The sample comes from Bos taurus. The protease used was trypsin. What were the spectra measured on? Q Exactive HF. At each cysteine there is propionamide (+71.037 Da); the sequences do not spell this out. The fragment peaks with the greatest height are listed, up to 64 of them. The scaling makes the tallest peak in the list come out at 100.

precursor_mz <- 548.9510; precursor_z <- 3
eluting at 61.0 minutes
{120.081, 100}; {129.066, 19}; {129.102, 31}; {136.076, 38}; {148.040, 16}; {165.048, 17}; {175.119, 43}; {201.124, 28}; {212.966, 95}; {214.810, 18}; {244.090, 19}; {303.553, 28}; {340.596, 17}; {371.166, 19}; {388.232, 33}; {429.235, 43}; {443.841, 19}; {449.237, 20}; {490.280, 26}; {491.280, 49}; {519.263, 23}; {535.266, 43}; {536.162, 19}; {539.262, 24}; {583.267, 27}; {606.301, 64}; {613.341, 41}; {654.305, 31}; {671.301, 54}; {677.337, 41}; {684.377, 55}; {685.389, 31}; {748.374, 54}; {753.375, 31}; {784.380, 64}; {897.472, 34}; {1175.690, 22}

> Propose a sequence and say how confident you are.
TPSQEQLLAAAM(ox)AAAR
Assignment confidence: near certain, 99%
Competing matches: n/a

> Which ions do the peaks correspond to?
| m/z | ion |
|---|---|
| 175.119 | y1 |
| 388.232 | y4 |
| 535.266 | y5 |
| 606.301 | y6 |
| 613.341 | y7-64 |
| 671.301 | b6 |
| 677.337 | y7 |
| 684.377 | y8-64 |
| 748.374 | y8 |
| 784.380 | b7 |
| 897.472 | b8 |

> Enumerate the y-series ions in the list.
y1, y4, y5, y6, y7 and y8.

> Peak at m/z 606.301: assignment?
m/z 606.301 corresponds to y6, i.e. the last 6 residues (AMAAAR), charge 1+.

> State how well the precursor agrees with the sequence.
Since the calculated m/z is 548.9506, the error works out to +0.6 ppm.

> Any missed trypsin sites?
Missed cleavages: none.